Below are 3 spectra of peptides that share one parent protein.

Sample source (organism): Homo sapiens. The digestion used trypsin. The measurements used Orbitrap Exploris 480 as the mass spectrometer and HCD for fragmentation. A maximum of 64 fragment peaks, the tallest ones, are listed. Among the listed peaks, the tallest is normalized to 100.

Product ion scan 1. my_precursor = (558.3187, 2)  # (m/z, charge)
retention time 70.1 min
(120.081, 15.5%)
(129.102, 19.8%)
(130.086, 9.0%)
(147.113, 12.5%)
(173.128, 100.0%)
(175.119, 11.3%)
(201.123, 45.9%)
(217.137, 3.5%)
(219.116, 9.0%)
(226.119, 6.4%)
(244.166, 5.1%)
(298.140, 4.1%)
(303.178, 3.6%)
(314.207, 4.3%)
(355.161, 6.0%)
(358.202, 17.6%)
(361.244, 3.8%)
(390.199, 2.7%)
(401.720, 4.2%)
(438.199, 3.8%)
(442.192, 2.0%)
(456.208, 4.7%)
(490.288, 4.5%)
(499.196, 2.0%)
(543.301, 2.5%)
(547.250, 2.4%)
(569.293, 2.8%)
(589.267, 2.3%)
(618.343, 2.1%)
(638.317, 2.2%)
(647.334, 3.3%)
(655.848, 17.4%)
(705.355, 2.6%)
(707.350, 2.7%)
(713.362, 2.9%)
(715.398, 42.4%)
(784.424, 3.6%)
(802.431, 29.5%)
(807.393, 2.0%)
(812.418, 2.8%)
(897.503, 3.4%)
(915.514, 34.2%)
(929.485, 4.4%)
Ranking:
1) SILSPQETLK (99%)
Labelled peaks: y(1)-H2O 129.102 | y(1)-NH3 130.086 | y(1) 147.113 | a(2) 173.128 | b(2) 201.123 | int. PQ 226.119 | b(3) 314.207 | int. PQE 355.161 | y(6)^2+ 358.202 | y(3) 361.244 | y(7)^2+ 401.720 | int. SPQE 442.192 | int. PQET 456.208 | y(4) 490.288 | int. PQETL 569.293 | y(5) 618.343 | y(6) 715.398 | y(7)-H2O 784.424 | y(7) 802.431 | y(8)-H2O 897.503 | y(8) 915.514

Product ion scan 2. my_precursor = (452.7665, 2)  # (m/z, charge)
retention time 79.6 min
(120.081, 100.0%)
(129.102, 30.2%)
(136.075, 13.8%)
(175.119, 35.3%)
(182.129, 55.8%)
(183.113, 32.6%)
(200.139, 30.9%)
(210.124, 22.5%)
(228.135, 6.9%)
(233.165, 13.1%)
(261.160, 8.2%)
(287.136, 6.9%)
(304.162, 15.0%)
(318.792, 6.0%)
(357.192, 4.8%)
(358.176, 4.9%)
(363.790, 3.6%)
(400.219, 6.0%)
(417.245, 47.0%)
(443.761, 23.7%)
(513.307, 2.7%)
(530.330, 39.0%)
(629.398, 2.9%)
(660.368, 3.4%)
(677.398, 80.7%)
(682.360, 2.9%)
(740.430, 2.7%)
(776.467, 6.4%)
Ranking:
1) QVFLLER (99%)
Labelled peaks: immonium F 120.081 | y(1) 175.119 | a(2) 200.139 | b(2)-H2O 210.124 | b(2) 228.135 | int. FL-CO 233.165 | int. FL 261.160 | y(2)-NH3 287.136 | y(2) 304.162 | b(3)-H2O 357.192 | b(3)-NH3 358.176 | y(3)-NH3 400.219 | y(3) 417.245 | precursor-H2O^2+ 443.761 | y(4)-NH3 513.307 | y(4) 530.330 | y(5)-NH3 660.368 | y(5) 677.398 | y(6) 776.467

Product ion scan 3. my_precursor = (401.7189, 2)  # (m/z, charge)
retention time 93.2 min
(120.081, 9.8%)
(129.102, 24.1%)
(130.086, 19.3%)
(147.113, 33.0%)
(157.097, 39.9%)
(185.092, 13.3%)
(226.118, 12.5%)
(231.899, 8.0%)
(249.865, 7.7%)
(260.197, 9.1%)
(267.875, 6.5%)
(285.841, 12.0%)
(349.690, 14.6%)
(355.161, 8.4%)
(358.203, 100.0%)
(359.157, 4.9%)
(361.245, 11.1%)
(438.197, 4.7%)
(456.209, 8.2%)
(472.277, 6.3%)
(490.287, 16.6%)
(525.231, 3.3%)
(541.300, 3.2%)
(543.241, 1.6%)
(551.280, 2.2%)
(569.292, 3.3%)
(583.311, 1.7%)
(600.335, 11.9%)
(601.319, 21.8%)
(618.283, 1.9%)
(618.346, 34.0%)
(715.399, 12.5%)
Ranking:
1) SPQETLK (99%)
Labelled peaks: y(1)-H2O 129.102 | y(1)-NH3 130.086 | y(1) 147.113 | a(2) 157.097 | b(2) 185.092 | int. PQ 226.118 | y(2) 260.197 | y(6)-NH3^2+ 349.690 | int. PQE 355.161 | y(6)^2+ 358.203 | int. QET 359.157 | y(3) 361.245 | int. PQET 456.209 | y(4)-H2O 472.277 | y(4) 490.287 | b(5)-H2O 525.231 | b(5) 543.241 | int. PQETL 569.292 | y(5)-H2O 600.335 | y(5)-NH3 601.319 | y(5) 618.346 | y(6) 715.399

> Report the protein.
Mitochondrial genome maintenance exonuclease 1 (MGME1, Q9BQP7).

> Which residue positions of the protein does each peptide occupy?
QVFLLER (145-151), SILSPQETLK (185-194), SPQETLK (188-194).

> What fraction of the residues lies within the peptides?
17 of 344 residues; coverage 5%.